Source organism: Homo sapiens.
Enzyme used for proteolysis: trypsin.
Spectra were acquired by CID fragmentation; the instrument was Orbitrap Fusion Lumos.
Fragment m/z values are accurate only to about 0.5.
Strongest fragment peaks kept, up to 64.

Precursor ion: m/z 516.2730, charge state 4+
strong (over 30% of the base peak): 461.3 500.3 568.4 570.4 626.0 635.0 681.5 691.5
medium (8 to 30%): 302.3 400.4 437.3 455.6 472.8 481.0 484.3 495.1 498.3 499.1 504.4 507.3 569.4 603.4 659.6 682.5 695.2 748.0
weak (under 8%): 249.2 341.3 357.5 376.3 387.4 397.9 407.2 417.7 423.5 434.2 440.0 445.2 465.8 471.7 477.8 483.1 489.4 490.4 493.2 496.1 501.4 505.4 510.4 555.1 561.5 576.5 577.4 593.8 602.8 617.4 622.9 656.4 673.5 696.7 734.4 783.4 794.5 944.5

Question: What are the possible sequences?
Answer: [TMT6plex]-GIPALIENDHHM[Oxidation]NSIR
Reliability: firm
Could also be: none

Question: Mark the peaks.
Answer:
  489.4 y4
  570.4 y9^2
  635.0 y10^2
  691.5 y11^2
  461.3 y11^3
  748.0 y12^2
  499.1 y12^3
  783.4 y13^2
  400.4 b2
  568.4 b4
  681.5 b5
  794.5 b6
  944.5 b15^2
  504.4 y8-H2O^2
  626.0 y10-H2O^2
  569.4 b4+i
  682.5 b5+i

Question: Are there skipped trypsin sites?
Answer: Missed cleavages: none.

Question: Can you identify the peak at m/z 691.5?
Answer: The peak at m/z 691.5 comes from y11^2, that is, the last 11 residues (IENDHHMNSIR), charge 2+.

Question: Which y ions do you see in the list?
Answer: y4, y9, y10, y11, y12 and y13.

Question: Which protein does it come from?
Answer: Glycogen debranching enzyme (AGL, P35573), residues 270 to 285.